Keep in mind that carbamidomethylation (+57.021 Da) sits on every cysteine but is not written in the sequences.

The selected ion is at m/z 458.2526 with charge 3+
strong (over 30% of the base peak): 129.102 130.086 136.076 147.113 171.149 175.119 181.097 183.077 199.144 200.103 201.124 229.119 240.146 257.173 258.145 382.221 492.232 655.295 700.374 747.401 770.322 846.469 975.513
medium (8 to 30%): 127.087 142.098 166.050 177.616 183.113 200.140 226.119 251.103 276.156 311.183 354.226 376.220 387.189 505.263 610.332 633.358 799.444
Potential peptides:
1. AQVVEVNKETQK 99%
Mass error: +0.1 ppm
Bond coverage: 8 of 11
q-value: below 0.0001
Order not shown by the fragments: A1-Q2, T10-Q11
Identified fragments: [(129.102, "y(1)-H2O"), (200.103, "b(2)"), (258.145, "y(2)-NH3"), (147.113, "y(1)"), (183.077, "b(2)-NH3"), (747.401, "y(6)"), (130.086, "y(1)-NH3"), (846.469, "y(7)"), (975.513, "y(8)"), (376.220, "y(3)"), (505.263, "y(4)"), (633.358, "y(5)")]

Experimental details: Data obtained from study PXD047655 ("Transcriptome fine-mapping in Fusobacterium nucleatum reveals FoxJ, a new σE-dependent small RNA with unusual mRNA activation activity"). Origin (species): Fusobacterium nucleatum subsp. nucleatum ATCC 23726. Sample conditions: strain: ATCC 23726; material: cells; genome: NZ_CP028109.1. For digestion, trypsin was used. The spectra come from Orbitrap Fusion, and fragmentation was by HCD.